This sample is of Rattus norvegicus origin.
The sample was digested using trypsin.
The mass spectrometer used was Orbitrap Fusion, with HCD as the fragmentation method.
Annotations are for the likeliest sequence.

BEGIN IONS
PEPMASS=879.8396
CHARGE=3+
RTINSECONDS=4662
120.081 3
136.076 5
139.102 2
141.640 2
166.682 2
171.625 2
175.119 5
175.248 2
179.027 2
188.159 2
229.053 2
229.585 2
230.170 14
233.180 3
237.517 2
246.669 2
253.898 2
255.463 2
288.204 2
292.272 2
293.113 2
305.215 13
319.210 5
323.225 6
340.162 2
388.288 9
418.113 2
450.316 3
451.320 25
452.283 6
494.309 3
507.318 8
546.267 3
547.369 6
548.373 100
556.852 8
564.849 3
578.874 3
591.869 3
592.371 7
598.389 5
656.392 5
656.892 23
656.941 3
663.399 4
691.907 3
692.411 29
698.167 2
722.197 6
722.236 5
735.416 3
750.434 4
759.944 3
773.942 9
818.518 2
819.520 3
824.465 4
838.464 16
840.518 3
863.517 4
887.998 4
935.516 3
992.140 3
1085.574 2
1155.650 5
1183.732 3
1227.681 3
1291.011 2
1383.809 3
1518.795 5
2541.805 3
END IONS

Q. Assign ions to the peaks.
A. 120.081 = Imm-F | 136.076 = Imm-Y | 293.113 = internal-YE | 305.215 = intact tag | 451.320 = y1 | 452.283 = b1 | 507.318 = b3++ | 548.373 = y2 | 556.852 = b4++ | 592.371 = b5++ | 656.892 = b6++ | 663.399 = y3 | 692.411 = b7++ | 750.434 = y4 | 773.942 = b8++ | 838.464 = b9++ | 863.517 = y5 | 887.998 = b10++ | 1085.574 = b14-NH3++ | 1183.732 = b5 | 1383.809 = b7

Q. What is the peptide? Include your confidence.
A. [TMTpro]-FK[TMTpro]EVAEAYEVLSDPK[TMTpro]
Match probability: 0.99